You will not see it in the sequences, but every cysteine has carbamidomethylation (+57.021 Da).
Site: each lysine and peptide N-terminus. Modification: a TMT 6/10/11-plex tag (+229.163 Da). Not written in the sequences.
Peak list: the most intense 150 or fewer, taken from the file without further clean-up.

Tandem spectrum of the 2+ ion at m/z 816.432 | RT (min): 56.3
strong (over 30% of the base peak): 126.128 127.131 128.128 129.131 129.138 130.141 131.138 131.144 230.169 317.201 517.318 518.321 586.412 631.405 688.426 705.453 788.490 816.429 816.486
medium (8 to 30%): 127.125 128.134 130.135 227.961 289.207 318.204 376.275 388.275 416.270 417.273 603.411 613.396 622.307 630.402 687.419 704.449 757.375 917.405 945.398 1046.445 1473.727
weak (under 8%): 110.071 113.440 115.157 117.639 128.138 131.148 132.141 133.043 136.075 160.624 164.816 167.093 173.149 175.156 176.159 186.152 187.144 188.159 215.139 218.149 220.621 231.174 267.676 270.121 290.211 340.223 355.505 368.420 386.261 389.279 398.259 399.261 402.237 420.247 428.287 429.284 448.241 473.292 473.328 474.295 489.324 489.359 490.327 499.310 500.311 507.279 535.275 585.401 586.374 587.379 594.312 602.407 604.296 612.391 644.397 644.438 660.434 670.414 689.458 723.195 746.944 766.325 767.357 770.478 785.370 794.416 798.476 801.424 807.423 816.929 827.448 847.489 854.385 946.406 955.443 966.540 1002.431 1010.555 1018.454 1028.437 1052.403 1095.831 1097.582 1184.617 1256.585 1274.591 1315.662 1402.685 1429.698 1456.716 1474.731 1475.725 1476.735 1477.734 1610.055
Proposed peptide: SMSSYCTPLK [very strong]
Mods: only the fixed ones | Chemical formula: C65[13C]8H120N14[15N]2O21S2 | Calculated mass: 1630.8464 Da | Explained intensity: 51% | Cleavages seen: 9 of 9 | Protein: Calcium-transporting ATPase sarcoplasmic/endoplasmic reticulum type (SERCA, P22700) | Protein positions: 493-502
Assignments: 126.128 [tag reporter]; 127.125 [tag reporter]; 127.131 [tag reporter]; 128.128 [tag reporter]; 128.134 [tag reporter]; 128.138 [tag reporter]; 129.131 [tag reporter]; 129.138 [tag reporter]; 130.135 [tag reporter]; 130.141 [tag reporter]; 131.138 [tag reporter]; 131.144 [tag reporter]; 131.148 [tag reporter]; 132.141 [tag reporter iso1]; 133.043 [Imm-C(cam)]; 136.075 [Imm-Y]; 230.169 [tag ion]; 231.174 [tag ion iso1]; 289.207 [a1]; 290.211 [a1 iso1]; 317.201 [b1]; 318.204 [b1 iso1]; 376.275 [y1]; 420.247 [a2]; 448.241 [b2]; 489.359 [y2]; 507.279 [a3]; 535.275 [b3]; 586.412 [y3]; 594.312 [a4]; 604.296 [b4-H2O]; 622.307 [b4]; 757.375 [a5]; 767.357 [b5-H2O]; 785.370 [b5]; 807.423 [precursor-H2O++]; 816.429 [precursor++]; 816.929 [precursor++ iso1]; 847.489 [y5]; 917.405 [a6]; 945.398 [b6]; 946.406 [b6 iso1]; 1010.555 [y6]; 1018.454 [a7]; 1028.437 [b7-H2O]; 1046.445 [b7]; 1097.582 [y7]; 1184.617 [y8]; 1256.585 [b9]; 1315.662 [y9]

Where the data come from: Biological source: Drosophila melanogaster. Recorded for this sample: material: embryos; time: 18-24 h after egg laying; extract: anti-HA immunoprecipitation; mixed conditions: BRWD3-HA IP and Oregon-R control IP, 3 replicates each. The protease here was trypsin. Spectra were acquired by HCD fragmentation; the instrument was Orbitrap Fusion.